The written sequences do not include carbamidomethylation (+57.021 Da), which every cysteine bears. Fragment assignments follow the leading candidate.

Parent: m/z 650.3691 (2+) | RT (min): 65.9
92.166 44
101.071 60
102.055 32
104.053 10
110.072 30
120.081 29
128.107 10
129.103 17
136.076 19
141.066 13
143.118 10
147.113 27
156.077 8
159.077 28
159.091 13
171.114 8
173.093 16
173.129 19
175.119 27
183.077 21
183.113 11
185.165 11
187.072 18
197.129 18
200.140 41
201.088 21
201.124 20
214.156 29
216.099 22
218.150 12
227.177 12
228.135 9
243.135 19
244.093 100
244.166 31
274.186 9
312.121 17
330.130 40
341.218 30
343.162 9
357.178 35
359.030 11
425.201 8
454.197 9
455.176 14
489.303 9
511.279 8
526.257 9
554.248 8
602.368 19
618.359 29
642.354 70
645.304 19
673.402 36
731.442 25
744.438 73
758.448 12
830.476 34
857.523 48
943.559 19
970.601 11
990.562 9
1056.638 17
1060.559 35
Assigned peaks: 175.119 y1, 274.186 y2, 602.368 y5, 673.402 y6, 744.438 y7, 857.523 y8, 970.601 y9, 201.088 b2, 330.130 b3, 183.077 b2-H2O, 312.121 b3-H2O, 425.201 b4-H2O, 102.055 a1, 173.093 a2, 101.071 immonium Q
Suggested sequence: EAELLAAQSLVR
Certainty: 0.99
Alternatives: nothing close
Calculated monoisotopic mass: 1298.7194 Da
Precursor mass error: +3.3 ppm
Share of listed intensity explained: 29%
Bond coverage: 8 of 11
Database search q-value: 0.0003
Protein match: Huntingtin-interacting protein 1-related protein (Hip1r, Q9JKY5)
Protein positions: 567-578
Taxon: Mus musculus

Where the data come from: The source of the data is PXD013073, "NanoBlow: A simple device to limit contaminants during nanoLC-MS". Organism of origin: Mus musculus. The sample: material: brain tryptic digest; dose: 100 ng peptide injected. Digestion enzyme: trypsin. Spectra were acquired by HCD fragmentation; the instrument was Q Exactive.